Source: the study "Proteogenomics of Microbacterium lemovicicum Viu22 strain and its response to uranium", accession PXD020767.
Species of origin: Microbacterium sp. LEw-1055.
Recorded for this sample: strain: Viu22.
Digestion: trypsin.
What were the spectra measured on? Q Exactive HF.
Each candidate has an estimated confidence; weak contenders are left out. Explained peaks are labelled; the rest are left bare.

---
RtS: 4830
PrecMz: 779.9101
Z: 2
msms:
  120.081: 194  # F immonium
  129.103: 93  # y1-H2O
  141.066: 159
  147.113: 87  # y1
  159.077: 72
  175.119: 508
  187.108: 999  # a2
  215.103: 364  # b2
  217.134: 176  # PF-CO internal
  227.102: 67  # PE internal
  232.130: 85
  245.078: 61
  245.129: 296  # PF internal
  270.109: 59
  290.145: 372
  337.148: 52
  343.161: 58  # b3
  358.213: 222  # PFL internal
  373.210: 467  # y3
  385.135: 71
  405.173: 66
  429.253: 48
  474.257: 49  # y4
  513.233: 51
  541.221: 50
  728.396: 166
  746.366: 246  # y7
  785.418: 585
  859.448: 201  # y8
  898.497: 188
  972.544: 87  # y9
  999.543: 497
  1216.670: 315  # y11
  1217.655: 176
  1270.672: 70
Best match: DVQPFLIANSTPEK
Match confidence: very high, 99%
Elemental formula: C70H111N17O23
Calculated mass: 1557.8039 Da
Precursor mass error: +1.1 ppm
Share of listed intensity explained: 54%
Cleavages seen: 8 of 13
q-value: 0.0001
Stretches of unproven order: D1-V2, P4-F5, A8-S10, P12-E13
Further peaks fit a co-eluting peptide: GTEDGVTIGPLIDDR, charge 2, m/z 779.39; its peaks: b2 159.08, y1 175.12, y2 290.15, y3 405.17, y6 728.40, y7 785.42, y8 898.50, y9 999.54, y12 1270.67